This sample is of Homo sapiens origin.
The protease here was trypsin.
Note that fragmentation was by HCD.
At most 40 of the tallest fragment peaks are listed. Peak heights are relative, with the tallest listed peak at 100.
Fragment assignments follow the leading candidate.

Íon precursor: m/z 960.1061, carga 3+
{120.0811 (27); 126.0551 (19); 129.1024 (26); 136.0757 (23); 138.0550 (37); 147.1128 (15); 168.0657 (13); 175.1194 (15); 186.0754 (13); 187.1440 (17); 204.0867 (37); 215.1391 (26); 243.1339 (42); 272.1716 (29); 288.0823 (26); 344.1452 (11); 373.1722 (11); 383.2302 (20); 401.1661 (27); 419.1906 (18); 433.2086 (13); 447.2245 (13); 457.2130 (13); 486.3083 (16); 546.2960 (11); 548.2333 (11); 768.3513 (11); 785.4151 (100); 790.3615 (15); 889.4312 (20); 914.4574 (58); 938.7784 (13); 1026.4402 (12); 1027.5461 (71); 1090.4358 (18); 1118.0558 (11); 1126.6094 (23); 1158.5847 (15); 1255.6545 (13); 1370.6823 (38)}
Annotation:
120.0811: Imm-F
129.1024: y1-H2O
136.0757: Imm-Y
147.1128: y1
288.0823: b3
373.1722: a4
401.1661: b4
457.2130: y3
938.7784: prec-CH4SO^3+
1026.4402: y8-CH4SO
1090.4358: y8
Candidates:
1) DGDLIATKEEFTAFLHPEEYDYM[Oxidation]K [60%]
Precursor neutral mass: 2877.296 Da